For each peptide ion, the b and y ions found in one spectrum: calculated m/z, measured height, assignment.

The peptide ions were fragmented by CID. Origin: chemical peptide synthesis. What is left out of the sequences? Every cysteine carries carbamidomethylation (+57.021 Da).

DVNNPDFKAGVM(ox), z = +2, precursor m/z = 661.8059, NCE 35
Masse 880.423, Int. 100 (y8)
Masse 554.758, Int. 39 (y10++)
Masse 1157.559, Int. 37 (b11)
Masse 443.188, Int. 34 (b4)
Masse 521.275, Int. 18 (y5)
Masse 994.466, Int. 15 (y9)
Masse 1001.469, Int. 13 (b9)
Masse 668.344, Int. 12 (y6)
Masse 604.292, Int. 11 (y11++)
Masse 783.371, Int. 11 (y7)
Masse 393.180, Int. 10 (y4)
Masse 930.432, Int. 9 (b8)
Masse 440.715, Int. 8 (y8++)
Masse 529.749, Int. 8 (b10++)
Masse 579.283, Int. 7 (b11++)
Masse 802.337, Int. 7 (b7)
Masse 329.146, Int. 6 (b3)
Masse 265.122, Int. 5 (y2)
Masse 322.143, Int. 5 (y3)
Masse 1058.490, Int. 5 (b10)
Masse 497.737, Int. 4 (y9++)
Masse 215.103, Int. 3 (b2)
Masse 540.241, Int. 3 (b5)
Masse 1108.509, Int. 2 (y10)

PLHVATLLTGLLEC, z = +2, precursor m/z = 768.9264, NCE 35
Masse 1116.678, Int. 100 (b11)
Masse 1229.762, Int. 83 (b12)
Masse 679.906, Int. 69 (b13++)
Masse 845.524, Int. 68 (b8)
Masse 946.572, Int. 46 (b9)
Masse 692.328, Int. 44 (y6)
Masse 1358.804, Int. 40 (b13)
Masse 732.440, Int. 37 (b7)
Masse 805.412, Int. 30 (y7)
Masse 421.175, Int. 26 (y3)
Masse 558.842, Int. 25 (b11++)
Masse 1003.594, Int. 25 (b10)
Masse 615.384, Int. 20 (b12++)
Masse 591.281, Int. 19 (y5)
Masse 308.091, Int. 18 (y2)
Masse 619.356, Int. 17 (b6)
Masse 918.496, Int. 13 (y8)
Masse 518.309, Int. 12 (b5)
Masse 502.300, Int. 10 (b10++)
Masse 1019.544, Int. 10 (y9)
Masse 447.271, Int. 7 (b4)
Masse 534.259, Int. 5 (y4)
Masse 1090.581, Int. 5 (y10)
Masse 348.203, Int. 3 (b3)
Masse 1189.650, Int. 1 (y11)

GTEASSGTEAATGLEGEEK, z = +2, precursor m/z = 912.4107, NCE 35
Masse 862.415, Int. 100 (y8)
Masse 761.368, Int. 88 (y7)
Masse 933.452, Int. 86 (y9)
Masse 1004.490, Int. 84 (y10)
Masse 1291.601, Int. 55 (y13)
Masse 1133.532, Int. 50 (y11)
Masse 1378.633, Int. 44 (y14)
Masse 591.262, Int. 34 (y5)
Masse 1234.580, Int. 30 (y12)
Masse 462.219, Int. 29 (y4)
Masse 1465.665, Int. 27 (y15)
Masse 1063.454, Int. 24 (b12)
Masse 1362.602, Int. 24 (b15)
Masse 891.369, Int. 22 (b10)
Masse 962.406, Int. 22 (b11)
Masse 1233.559, Int. 19 (b14)
Masse 704.346, Int. 16 (y6)
Masse 820.332, Int. 16 (b9)
Masse 768.855, Int. 10 (y16++)
Masse 833.376, Int. 10 (y17++)
Masse 1548.666, Int. 9 (b17)
Masse 1677.709, Int. 8 (b18)
Masse 533.220, Int. 5 (b6)
Masse 733.336, Int. 5 (y15++)
Masse 1120.475, Int. 5 (b13)
Masse 1536.702, Int. 5 (y16)
Masse 359.156, Int. 4 (b4)
Masse 446.188, Int. 4 (b5)
Masse 691.289, Int. 4 (b8)
Masse 276.155, Int. 3 (y2)
Masse 590.242, Int. 3 (b7)
Masse 1419.623, Int. 3 (b16)
Masse 405.198, Int. 2 (y3)
Masse 689.820, Int. 2 (y14++)

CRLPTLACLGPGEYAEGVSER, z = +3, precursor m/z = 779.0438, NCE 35
Masse 597.275, Int. 100 (y11++)
Masse 747.363, Int. 91 (y7)
Masse 625.786, Int. 74 (y12++)
Masse 972.475, Int. 69 (b8)
Masse 713.352, Int. 63 (b13++)
Masse 762.343, Int. 63 (y14++)
Masse 894.924, Int. 57 (b16++)
Masse 741.408, Int. 51 (b6)
Masse 571.794, Int. 43 (b10++)
Masse 648.831, Int. 40 (b12++)
Masse 830.403, Int. 40 (b15++)
Masse 1142.581, Int. 40 (b10)
Masse 1016.485, Int. 37 (b19++)
Masse 1193.543, Int. 37 (y11)
Masse 543.283, Int. 34 (b9++)
Masse 953.454, Int. 34 (y18++)
Masse 1085.559, Int. 34 (b9)
Masse 547.283, Int. 31 (y5)
Masse 910.427, Int. 31 (y8)
Masse 676.326, Int. 29 (y6)
Masse 682.328, Int. 29 (y13++)
Masse 794.884, Int. 29 (b14++)
Masse 1250.565, Int. 29 (y12)
Masse 923.435, Int. 26 (b17++)
Masse 628.324, Int. 20 (b5)
Masse 391.194, Int. 17 (y3)
Masse 486.741, Int. 17 (b8++)
Masse 1039.469, Int. 17 (y9)
Masse 430.223, Int. 11 (b3)
Masse 620.320, Int. 11 (b11++)
Masse 812.445, Int. 11 (b7)
Masse 1009.996, Int. 11 (y19++)
Masse 490.262, Int. 9 (y4)
Masse 520.238, Int. 9 (y9++)
Masse 548.749, Int. 9 (y10++)
Masse 854.404, Int. 9 (y16++)
Masse 904.928, Int. 9 (y17++)
Masse 1081.006, Int. 9 (b20++)
Masse 1096.491, Int. 9 (y10)
Masse 304.162, Int. 6 (y2)
Masse 371.207, Int. 6 (b6++)
Masse 374.185, Int. 6 (y7++)
Masse 406.726, Int. 6 (b7++)
Masse 455.717, Int. 6 (y8++)
Masse 527.276, Int. 6 (b4)
Masse 797.862, Int. 6 (y15++)
Masse 1296.655, Int. 6 (b12)
Masse 1363.649, Int. 6 (y13)
Masse 274.145, Int. 3 (y5++)

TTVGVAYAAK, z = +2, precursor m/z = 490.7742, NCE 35
Masse 778.446, Int. 100 (y8)
Masse 679.377, Int. 76 (y7)
Masse 203.103, Int. 32 (b2)
Masse 523.287, Int. 28 (y5)
Masse 389.727, Int. 20 (y8++)
Masse 452.250, Int. 18 (y4)
Masse 458.261, Int. 13 (b5)
Masse 440.250, Int. 9 (y9++)
Masse 622.356, Int. 8 (y6)
Masse 302.171, Int. 7 (b3)
Masse 692.361, Int. 7 (b7)
Masse 289.187, Int. 5 (y3)
Masse 529.298, Int. 5 (b6)
Masse 834.436, Int. 4 (b9)
Masse 359.193, Int. 3 (b4)
Masse 147.113, Int. 2 (y1)
Masse 218.150, Int. 2 (y2)
Masse 340.192, Int. 2 (y7++)
Masse 879.493, Int. 1 (y9)

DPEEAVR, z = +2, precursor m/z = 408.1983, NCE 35
Masse 350.685, Int. 100 (y6++)
Masse 342.130, Int. 55 (b3)
Masse 603.310, Int. 52 (y5)
Masse 474.267, Int. 50 (y4)
Masse 345.224, Int. 47 (y3)
Masse 213.087, Int. 30 (b2)
Masse 175.119, Int. 27 (y1)
Masse 471.172, Int. 21 (b4)
Masse 274.187, Int. 18 (y2)
Masse 542.209, Int. 8 (b5)
Masse 641.278, Int. 8 (b6)
Masse 302.158, Int. 5 (y5++)

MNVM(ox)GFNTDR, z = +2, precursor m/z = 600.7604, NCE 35
Masse 709.326, Int. 100 (y6)
Masse 856.362, Int. 92 (y7)
Masse 955.430, Int. 78 (y8)
Masse 478.219, Int. 72 (y8++)
Masse 246.091, Int. 50 (b2)
Masse 492.194, Int. 47 (b4)
Masse 326.656, Int. 38 (y5++)
Masse 505.237, Int. 35 (y4)
Masse 535.240, Int. 32 (y9++)
Masse 345.159, Int. 23 (b3)
Masse 1026.402, Int. 22 (b9)
Masse 391.194, Int. 18 (y3)
Masse 652.305, Int. 17 (y5)
Masse 290.146, Int. 15 (y2)
Masse 696.284, Int. 15 (b6)
Masse 911.375, Int. 13 (b8)
Masse 355.167, Int. 12 (y6++)
Masse 810.327, Int. 12 (b7)
Masse 1069.473, Int. 12 (y9)
Masse 428.685, Int. 8 (y7++)
Masse 549.216, Int. 7 (b5)
Masse 175.119, Int. 5 (y1)

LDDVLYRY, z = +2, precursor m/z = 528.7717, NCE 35
Masse 614.330, Int. 100 (y4)
Masse 501.246, Int. 92 (y3)
Masse 443.214, Int. 43 (b4)
Masse 828.425, Int. 42 (y6)
Masse 414.716, Int. 34 (y6++)
Masse 556.298, Int. 34 (b5)
Masse 875.462, Int. 30 (b7)
Masse 344.145, Int. 25 (b3)
Masse 338.182, Int. 21 (y2)
Masse 713.398, Int. 19 (y5)
Masse 438.235, Int. 17 (b7++)
Masse 229.118, Int. 15 (b2)
Masse 182.081, Int. 12 (y1)
Masse 719.361, Int. 11 (b6)
Masse 943.452, Int. 5 (y7)
Masse 472.230, Int. 2 (y7++)